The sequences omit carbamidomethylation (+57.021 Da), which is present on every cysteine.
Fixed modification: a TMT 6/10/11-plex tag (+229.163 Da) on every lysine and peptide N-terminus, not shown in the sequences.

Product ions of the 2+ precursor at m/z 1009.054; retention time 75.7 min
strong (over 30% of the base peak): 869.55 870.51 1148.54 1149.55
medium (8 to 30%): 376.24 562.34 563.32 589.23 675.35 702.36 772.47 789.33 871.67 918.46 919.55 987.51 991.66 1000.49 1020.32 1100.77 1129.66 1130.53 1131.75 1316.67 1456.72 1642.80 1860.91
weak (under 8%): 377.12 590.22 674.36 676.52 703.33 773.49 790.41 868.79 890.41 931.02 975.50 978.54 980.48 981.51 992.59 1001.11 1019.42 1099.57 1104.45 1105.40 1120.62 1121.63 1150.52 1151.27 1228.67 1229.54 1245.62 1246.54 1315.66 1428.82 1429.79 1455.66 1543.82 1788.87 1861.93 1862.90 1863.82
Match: GTSNLSETEPPLWK
Conf.: firm, 99%
Other possibilities: none in contention
Modified residues: only the fixed ones; Elemental formula: C85[13C]8H147N19[15N]2O28; Backbone bonds with an ion: 10 of 13; Protein: Protein LEG1 homolog (LEG1, Q6P5S2); Order taken from the database: G1-N4
Ion assignments: 376.24 y1, 562.34 y2, 563.32 y2 isotope, 589.23 b4, 590.22 b4 isotope, 674.36 a5, 675.35 y3, 676.52 y3 isotope, 702.36 b5, 703.33 b5 isotope, 772.47 y4, 789.33 b6, 869.55 y5, 890.41 a7, 918.46 b7, 919.55 b7 isotope, 980.48 y6-H2O, 981.51 y6-NH3, 1019.42 b8, 1099.57 y7, 1120.62 a9, 1130.53 b9-H2O, 1148.54 b9, 1228.67 y8, 1229.54 y8 isotope, 1245.62 b10, 1315.66 y9, 1428.82 y10, 1455.66 b12

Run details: Sample source (organism): Homo sapiens. Sample conditions: material: bronchoalveolar lavage fluid supernatant; mixed groups: active TB pretreatment and end of treatment in one TMT set; extract: albumin and IgG depleted, C18 StageTip fractionated peptides; fraction: fraction 4. Proteins were proteolysed with trypsin. Peptides were fragmented with CID and the spectra were recorded on Orbitrap Fusion Lumos. Low-resolution MS/MS; allow 0.5 m/z on fragment masses.